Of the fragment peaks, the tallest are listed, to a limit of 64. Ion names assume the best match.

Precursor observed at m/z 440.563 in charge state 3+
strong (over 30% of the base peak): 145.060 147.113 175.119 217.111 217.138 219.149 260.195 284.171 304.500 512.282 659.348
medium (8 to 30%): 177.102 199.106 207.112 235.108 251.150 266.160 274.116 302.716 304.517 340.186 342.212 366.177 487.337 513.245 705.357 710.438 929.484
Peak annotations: 145.060 b2 | 147.113 y1 | 266.160 y2-H2O | 274.116 b3-H2O | 284.171 y2 | 366.177 int. EVH | 512.282 y4 | 513.245 int. FEVH | 659.348 y5 | 929.484 y8
Peptide call: GSFVNGVFEVHK, very strong, 99%
Modifications: none | Calculated mass: 1318.6670 Da | Matched intensity: 37% | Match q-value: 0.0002 | Source protein: Gamma-interferon-inducible protein 16 (IFI16, Q16666) | Protein positions: 684-695 | Taxon: Homo sapiens

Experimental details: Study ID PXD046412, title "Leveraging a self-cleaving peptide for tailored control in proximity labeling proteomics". Sample: Homo sapiens. Recorded for this sample: material: cells; extract: streptavidin pull-down of biotinylated proteins. The proteins were cleaved with trypsin. The spectra were recorded on Q Exactive HF. These are deconvoluted peaks, so an ion of higher charge, the precursor included, can appear at its 1+ m/z.